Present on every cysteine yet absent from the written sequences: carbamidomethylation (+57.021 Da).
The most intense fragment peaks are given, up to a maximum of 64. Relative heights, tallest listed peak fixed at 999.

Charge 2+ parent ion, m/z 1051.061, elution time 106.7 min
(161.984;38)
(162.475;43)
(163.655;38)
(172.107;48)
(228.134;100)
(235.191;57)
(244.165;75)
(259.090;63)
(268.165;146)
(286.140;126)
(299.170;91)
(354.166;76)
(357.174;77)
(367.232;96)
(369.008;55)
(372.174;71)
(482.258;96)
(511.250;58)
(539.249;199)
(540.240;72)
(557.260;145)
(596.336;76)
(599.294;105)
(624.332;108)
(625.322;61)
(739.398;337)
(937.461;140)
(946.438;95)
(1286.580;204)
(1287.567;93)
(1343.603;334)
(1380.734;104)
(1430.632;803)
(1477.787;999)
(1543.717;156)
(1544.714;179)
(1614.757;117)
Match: VDAAPGIPPAVESIQDSPLPK
Posterior probability: 0.90
Formula: C94H153N23O31; Explained intensity: 37%; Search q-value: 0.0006; Protein match: Tubulin-specific chaperone C (TBCC, Q15814); Taxon: Homo sapiens; Order not shown by the fragments: V1-A3, P5-G6, P9-L19, P20-K21
Peak labels: y2+ = 244.165 | internal-PGI = 268.165 | b3+ = 286.140 | b4+ = 357.174 | b6+ = 511.250 | a7+ = 596.336 | b7+ = 624.332 | y14++ = 739.398 | y13+ = 1380.734 | y14+ = 1477.787
Probably mixed in: EELNAISGPNEFAEFYNR, 2+, precursor 1050.49. Ions: b2+ = 259.090 | b3+ = 372.174 | y4+ = 599.294 | y7+ = 946.438 | y10+ = 1286.580 | y11+ = 1343.603 | y12+ = 1430.632 | y13+ = 1543.717 | y14+ = 1614.757

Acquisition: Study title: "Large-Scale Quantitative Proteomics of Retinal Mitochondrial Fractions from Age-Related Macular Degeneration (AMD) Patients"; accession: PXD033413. The biological material was derived from Homo sapiens. The sample: material: retinal pigment epithelium, organelle-enriched fraction; clinical group: early AMD (Minnesota Grading System stage 2). Peptides were produced with trypsin as the protease. Instrument: Orbitrap Fusion Lumos.